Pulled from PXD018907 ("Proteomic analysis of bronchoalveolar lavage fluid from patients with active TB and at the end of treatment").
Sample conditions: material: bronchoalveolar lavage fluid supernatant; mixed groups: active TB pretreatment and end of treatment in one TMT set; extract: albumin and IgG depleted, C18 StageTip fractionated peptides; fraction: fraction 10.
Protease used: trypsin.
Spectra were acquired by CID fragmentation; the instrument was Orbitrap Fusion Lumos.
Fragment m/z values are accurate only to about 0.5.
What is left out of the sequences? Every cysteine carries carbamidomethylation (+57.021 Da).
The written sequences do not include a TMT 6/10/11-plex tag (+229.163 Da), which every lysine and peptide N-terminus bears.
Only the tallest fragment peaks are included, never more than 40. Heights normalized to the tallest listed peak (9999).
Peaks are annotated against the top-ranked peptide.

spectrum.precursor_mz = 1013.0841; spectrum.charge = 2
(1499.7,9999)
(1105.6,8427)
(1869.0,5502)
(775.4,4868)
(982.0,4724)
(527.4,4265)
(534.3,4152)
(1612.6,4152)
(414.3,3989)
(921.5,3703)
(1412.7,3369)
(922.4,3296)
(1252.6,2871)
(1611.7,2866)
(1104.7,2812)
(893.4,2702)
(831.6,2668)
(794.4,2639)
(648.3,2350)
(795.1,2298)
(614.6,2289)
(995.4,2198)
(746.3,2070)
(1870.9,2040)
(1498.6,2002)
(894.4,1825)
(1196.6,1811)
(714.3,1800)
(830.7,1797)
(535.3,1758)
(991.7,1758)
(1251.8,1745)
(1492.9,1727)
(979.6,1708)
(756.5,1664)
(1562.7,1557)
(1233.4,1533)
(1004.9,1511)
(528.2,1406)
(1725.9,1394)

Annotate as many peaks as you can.
y3 534.3, y5 794.4, y8 1104.7, y9 1251.8, y11 1498.6, y12 1611.7, b2 414.3, b3 527.4, b4 614.6, b6 921.5, b12 1562.7, b5-H2O 756.5, a5 746.3, y6 or a6 893.4, precursor-NH3++ 1004.9, b3 13C 528.2, y3 13C 535.3

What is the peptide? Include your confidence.
AIISCFPNVFIASK
Est. probability: 0.99

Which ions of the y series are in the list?
y3, y5, y8, y9, y11 and y12.